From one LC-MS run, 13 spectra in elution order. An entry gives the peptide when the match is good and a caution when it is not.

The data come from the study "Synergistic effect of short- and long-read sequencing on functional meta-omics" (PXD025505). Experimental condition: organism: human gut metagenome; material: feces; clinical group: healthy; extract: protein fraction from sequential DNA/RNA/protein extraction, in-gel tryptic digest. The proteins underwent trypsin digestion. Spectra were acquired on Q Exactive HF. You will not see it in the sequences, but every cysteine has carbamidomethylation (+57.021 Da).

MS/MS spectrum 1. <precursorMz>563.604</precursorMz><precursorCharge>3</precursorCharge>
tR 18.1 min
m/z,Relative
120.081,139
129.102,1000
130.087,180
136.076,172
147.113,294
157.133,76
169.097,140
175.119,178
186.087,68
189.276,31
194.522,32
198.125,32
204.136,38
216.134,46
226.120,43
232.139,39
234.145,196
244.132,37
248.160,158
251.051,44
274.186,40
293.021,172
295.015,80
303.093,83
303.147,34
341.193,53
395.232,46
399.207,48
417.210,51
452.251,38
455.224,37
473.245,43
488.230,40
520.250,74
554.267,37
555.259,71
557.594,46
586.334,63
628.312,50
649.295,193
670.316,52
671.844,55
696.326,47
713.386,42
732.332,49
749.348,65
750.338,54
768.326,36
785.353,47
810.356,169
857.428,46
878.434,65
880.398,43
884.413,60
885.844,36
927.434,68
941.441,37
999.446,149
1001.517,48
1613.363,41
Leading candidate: YRAEETKNGEEFSK at M+1
Certainty: 0.99
Labelled peaks: 120.081: imm. F, 129.102: y1-H2O, 130.087: y1-NH3, 136.076: imm. Y, 147.113: y1, 216.134: y2-H2O, 234.145: y2, 303.147: b2-NH3, 488.230: b8-NH3++, 520.250: b4, 557.594: precursor-NH3+++, 649.295: b5, 696.326: y6, 732.332: b6-H2O, 750.338: b6, 810.356: y7, 878.434: b7

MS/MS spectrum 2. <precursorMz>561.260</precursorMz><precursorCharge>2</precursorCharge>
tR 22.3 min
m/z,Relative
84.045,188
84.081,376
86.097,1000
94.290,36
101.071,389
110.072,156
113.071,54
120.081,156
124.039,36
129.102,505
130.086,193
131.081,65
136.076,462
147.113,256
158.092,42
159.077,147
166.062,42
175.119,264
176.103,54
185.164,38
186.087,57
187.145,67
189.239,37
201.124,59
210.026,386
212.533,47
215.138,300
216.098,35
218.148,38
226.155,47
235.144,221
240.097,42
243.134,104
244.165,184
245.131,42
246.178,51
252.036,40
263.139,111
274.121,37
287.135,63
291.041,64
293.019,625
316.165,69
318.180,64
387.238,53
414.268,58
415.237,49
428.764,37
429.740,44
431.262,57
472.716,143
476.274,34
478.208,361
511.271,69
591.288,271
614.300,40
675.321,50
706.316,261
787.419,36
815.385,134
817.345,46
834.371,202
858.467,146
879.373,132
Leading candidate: TGQQDIGMDR at M+1
Certainty: 0.99
Labelled peaks: 84.045: imm. Q-NH3, 86.097: imm. L/I, 101.071: imm. Q, 131.081: a2, 158.092: y1-NH3, 159.077: b2, 175.119: y1, 287.135: b3, 472.716: y8-H2O++, 478.208: y4, 591.288: y5, 706.316: y6, 817.345: y7-NH3, 834.371: y7

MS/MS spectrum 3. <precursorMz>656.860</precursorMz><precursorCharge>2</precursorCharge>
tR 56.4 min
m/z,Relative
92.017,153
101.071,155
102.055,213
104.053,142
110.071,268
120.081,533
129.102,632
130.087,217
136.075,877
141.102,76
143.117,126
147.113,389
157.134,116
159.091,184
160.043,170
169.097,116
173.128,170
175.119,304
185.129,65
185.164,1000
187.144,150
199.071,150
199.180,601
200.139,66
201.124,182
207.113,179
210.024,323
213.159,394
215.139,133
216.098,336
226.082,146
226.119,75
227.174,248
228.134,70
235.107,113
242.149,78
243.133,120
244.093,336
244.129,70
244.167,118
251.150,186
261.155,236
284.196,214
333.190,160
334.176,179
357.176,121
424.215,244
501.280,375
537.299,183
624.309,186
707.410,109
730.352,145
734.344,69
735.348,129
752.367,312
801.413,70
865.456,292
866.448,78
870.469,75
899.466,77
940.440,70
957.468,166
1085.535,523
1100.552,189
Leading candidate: VIETYGIIYNK
Certainty: 0.45
Close rivals: VLETYGIIYNK (0.45); VIETYGLIYNK (0.05)
Labelled peaks (top candidate): 102.055: imm. E, 129.102: y1-H2O, 130.087: y1-NH3, 136.075: imm. Y, 147.113: y1, 185.164: a2, 213.159: b2, 244.129: y2-NH3, 261.155: y2, 284.196: internal GII, 334.176: internal YGI, 424.215: y3, 537.299: y4, 707.410: y6, 870.469: y7, 1100.552: y9

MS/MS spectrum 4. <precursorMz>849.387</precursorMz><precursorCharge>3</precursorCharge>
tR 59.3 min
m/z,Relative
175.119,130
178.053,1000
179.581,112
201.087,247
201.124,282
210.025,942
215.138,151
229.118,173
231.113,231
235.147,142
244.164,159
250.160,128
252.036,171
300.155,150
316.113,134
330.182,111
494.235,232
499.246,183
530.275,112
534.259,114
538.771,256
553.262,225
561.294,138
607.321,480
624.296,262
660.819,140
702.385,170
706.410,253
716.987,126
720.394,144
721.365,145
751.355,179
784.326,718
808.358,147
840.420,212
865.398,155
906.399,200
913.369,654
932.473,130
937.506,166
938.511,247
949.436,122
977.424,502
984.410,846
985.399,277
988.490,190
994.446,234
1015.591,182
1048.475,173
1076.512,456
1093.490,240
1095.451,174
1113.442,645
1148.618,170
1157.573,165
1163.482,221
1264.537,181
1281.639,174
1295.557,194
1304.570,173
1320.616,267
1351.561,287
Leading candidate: E(me)NVHILNGNAEDLEAECANYEK
Certainty: 0.85
Close rivals: none of these (0.15)
Labelled peaks: 316.113: internal AED, 494.235: b4, 530.275: b10-NH3++, 538.771: b10++, 553.262: y4, 607.321: b5, 624.296: y5, 660.819: b12++, 702.385: b6-H2O, 720.394: b6, 784.326: y6, 913.369: y7, 984.410: y8, 988.490: b9-NH3, 1095.451: y9-H2O, 1113.442: y9, 1320.616: b12

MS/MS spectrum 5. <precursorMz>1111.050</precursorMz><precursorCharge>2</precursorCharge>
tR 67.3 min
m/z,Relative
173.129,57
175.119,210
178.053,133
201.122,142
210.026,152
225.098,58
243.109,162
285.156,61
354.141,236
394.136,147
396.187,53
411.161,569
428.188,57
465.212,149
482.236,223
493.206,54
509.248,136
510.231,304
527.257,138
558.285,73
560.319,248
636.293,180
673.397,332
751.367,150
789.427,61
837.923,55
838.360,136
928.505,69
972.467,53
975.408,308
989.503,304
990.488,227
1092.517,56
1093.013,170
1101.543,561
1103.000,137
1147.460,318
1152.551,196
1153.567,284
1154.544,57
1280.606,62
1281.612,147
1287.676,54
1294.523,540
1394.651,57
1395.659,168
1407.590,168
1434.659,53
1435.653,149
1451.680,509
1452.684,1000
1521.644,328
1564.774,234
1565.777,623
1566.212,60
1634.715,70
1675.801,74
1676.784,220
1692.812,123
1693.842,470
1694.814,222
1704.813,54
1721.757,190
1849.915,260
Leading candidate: QNQGVQLGNQYSNDLSNALR at M+2
Certainty: 0.95
Labelled peaks: 175.119: y1, 225.098: b2-H2O, 243.109: b2, 285.156: internal QGV, 354.141: b3-NH3, 411.161: b4-NH3, 428.188: b4, 493.206: internal NQYS, 509.248: b5-H2O, 510.231: b5-NH3, 527.257: b5, 560.319: y5, 673.397: y6, 751.367: b7-NH3, 837.923: y15-H2O++, 972.467: y9-NH3, 989.503: y9, 1101.543: precursor-NH3++, 1152.551: y10, 1280.606: y11, 1281.612: y11 M+1, 1394.651: y12, 1395.659: y12 M+1, 1434.659: y13-NH3, 1435.653: y13-NH3 M+1, 1451.680: y13, 1452.684: y13 M+1, 1564.774: y14, 1565.777: y14 M+1, 1675.801: y15-NH3, 1692.812: y15

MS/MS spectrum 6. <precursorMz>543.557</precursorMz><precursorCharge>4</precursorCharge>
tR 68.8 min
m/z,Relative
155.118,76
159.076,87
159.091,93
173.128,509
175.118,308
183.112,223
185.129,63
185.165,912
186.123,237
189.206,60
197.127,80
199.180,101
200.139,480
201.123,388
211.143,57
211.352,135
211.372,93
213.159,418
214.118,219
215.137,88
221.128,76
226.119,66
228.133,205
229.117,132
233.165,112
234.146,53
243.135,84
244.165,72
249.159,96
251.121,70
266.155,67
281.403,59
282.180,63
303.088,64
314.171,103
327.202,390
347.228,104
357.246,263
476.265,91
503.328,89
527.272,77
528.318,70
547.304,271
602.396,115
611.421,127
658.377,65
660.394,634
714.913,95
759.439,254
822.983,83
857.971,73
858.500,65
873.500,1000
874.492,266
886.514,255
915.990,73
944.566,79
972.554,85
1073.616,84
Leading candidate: NLIDASQLELEDKVVSIKR at M+1
Certainty: 0.90
Labelled peaks: 175.118: y1, 200.139: a2, 228.133: b2, 503.328: y4, 527.272: b5, 528.318: y9-H2O++, 602.396: y5, 658.377: y11++, 714.913: y12++, 857.971: y15++, 944.566: y8, 1073.616: y9

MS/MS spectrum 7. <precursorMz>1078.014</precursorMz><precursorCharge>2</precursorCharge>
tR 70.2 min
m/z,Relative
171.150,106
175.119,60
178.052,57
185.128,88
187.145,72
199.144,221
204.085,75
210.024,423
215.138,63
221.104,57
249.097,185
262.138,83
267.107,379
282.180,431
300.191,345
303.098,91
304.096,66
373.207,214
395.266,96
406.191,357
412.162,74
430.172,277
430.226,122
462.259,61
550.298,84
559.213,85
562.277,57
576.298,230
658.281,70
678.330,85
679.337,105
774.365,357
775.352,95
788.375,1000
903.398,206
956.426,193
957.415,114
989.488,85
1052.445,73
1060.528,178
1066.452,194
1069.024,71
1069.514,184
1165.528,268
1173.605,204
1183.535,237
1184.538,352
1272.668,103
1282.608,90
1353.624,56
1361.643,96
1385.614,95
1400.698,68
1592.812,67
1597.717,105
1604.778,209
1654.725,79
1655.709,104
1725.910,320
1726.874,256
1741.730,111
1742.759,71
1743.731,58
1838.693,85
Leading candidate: VVTISGPDGYIYDPDGVSGDK at M+1
Certainty: 0.99
Labelled peaks: 171.150: a2, 199.144: b2, 262.138: y2, 282.180: b3-H2O, 300.191: b3, 395.266: b4-H2O, 406.191: y4, 562.277: y6, 774.365: y8, 989.488: b10, 1052.445: y10, 1165.528: y11, 1385.614: y13, 1597.717: y15, 1654.725: y16, 1741.730: y17

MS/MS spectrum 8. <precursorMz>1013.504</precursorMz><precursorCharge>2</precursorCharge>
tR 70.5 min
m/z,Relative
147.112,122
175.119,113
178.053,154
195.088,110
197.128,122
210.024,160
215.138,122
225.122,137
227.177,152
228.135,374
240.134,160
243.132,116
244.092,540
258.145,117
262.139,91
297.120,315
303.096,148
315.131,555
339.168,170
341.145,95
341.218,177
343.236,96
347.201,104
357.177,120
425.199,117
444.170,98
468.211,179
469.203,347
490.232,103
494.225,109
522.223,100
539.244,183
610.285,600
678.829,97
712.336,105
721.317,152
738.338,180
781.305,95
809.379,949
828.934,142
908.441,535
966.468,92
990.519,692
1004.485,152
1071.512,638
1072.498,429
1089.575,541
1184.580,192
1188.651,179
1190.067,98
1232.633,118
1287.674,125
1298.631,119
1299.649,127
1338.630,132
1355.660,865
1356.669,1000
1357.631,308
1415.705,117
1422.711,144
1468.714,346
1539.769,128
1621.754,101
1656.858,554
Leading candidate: ELNEALGNLYVAQGQYDK at M+1
Certainty: 0.99
Labelled peaks: 147.112: y1, 215.138: a2, 225.122: b2-H2O, 228.135: internal LN, 243.132: b2, 244.092: internal NE, 262.139: y2, 297.120: internal NEA-H2O, 315.131: internal NEA, 339.168: b3-H2O, 357.177: b3, 425.199: y3, 468.211: b4-H2O, 539.244: b5-H2O, 610.285: y5, 721.317: y6-NH3, 738.338: y6, 809.379: y7, 908.441: y8, 1004.485: precursor-NH3++, 1071.512: y9, 1184.580: y10, 1287.674: b12, 1298.631: y11, 1338.630: y12-NH3, 1355.660: y12, 1356.669: y12 M+1, 1415.705: b13, 1468.714: y13, 1539.769: y14

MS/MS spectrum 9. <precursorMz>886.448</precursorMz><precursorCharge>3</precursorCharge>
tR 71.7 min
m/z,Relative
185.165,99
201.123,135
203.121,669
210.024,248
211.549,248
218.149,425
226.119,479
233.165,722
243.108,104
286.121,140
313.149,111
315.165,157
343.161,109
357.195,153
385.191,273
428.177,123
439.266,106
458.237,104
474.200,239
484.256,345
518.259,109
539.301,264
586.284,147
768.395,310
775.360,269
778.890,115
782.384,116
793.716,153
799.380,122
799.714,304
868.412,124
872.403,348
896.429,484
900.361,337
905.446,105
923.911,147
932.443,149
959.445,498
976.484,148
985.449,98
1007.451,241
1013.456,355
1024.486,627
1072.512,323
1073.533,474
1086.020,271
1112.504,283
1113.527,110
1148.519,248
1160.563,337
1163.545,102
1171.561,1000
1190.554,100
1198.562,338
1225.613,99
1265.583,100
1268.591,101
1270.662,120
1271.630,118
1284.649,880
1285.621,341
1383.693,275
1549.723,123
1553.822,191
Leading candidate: FIPQSDNETAGLVLFQNNENHLR at M+1
Certainty: 0.90
Labelled peaks: 233.165: a2, 313.149: internal PQS, 428.177: internal PQSD, 539.301: y4, 586.284: y9++, 768.395: y13-H2O++, 782.384: y6, 896.429: y7, 976.484: y17-NH3++, 1007.451: y8-NH3, 1024.486: y8, 1086.020: y19++, 1171.561: y9, 1198.562: y21++, 1284.649: y10, 1383.693: y11, 1553.822: y13

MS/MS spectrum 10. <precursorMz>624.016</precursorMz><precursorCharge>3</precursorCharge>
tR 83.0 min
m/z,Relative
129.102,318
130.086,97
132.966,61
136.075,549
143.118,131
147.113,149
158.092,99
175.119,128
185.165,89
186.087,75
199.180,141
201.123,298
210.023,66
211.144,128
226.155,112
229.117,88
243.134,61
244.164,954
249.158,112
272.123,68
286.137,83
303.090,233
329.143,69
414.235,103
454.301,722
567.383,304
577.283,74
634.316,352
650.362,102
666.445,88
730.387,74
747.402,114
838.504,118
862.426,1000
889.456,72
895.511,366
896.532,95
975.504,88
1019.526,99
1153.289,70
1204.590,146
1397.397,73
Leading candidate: no peptide assigned

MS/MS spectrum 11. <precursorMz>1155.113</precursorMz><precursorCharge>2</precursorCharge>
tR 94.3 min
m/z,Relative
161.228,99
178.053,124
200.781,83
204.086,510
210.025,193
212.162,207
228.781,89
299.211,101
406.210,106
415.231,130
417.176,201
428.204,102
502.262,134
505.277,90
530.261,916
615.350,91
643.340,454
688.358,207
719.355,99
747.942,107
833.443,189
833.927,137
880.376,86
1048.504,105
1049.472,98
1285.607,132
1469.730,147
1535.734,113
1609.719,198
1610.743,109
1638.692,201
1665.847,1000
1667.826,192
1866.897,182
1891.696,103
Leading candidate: DPFGLIPVALGHEGTGEIVAMGK at M+1
Certainty: 0.90
Labelled peaks: 406.210: y4, 415.231: internal PFGL, 417.176: b4, 502.262: a5, 505.277: y5, 530.261: b5, 615.350: a6, 643.340: b6, 833.443: y17++, 1285.607: y13, 1469.730: y15, 1665.847: y17

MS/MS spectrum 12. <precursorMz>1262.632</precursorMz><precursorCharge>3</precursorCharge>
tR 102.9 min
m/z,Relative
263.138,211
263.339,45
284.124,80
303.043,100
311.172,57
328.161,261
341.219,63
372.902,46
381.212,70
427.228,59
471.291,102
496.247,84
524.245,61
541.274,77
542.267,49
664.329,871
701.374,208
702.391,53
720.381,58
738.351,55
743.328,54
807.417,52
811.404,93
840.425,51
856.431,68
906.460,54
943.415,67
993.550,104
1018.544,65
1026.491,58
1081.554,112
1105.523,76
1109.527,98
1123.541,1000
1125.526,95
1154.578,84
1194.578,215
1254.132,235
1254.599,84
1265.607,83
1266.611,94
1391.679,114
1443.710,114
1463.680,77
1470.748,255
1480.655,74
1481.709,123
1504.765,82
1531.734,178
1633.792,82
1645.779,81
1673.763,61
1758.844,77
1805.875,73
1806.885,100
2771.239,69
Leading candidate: VNNVNPAFNAIFVDANNNVLYN(deam)TAAPNTFPADFSK at M+1
Certainty: 0.50
Close rivals: VNNVNPAFNAIFVDANNNVLYNTAAPNTFPADFSK at M+2 (0.30); none of these (0.20)
Labelled peaks (top candidate): 284.124: internal PAD, 311.172: internal VNP, 328.161: b3, 381.212: y3, 427.228: b4, 496.247: y4, 524.245: b5-NH3, 541.274: b5, 664.329: y6, 811.404: y7, 856.431: b8, 1026.491: y9, 1105.523: y10-H2O, 1123.541: y10, 1154.578: b11, 1194.578: y11, 1265.607: y12, 1266.611: y12 M+1, 1463.680: y14-H2O, 1481.709: y14

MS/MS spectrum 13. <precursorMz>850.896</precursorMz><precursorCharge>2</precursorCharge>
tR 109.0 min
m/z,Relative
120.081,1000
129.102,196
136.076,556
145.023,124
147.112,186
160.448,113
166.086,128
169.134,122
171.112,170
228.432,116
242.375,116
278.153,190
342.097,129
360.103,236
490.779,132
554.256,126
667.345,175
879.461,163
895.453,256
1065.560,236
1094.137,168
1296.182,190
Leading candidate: EDDFQGIIDLFEMK at M+1
Certainty: 0.95
Labelled peaks: 120.081: imm. F, 129.102: y1-H2O, 147.112: y1, 171.112: internal GI, 278.153: y2, 342.097: b3-H2O, 360.103: b3, 554.256: y4, 667.345: y5, 895.453: y7, 1065.560: y9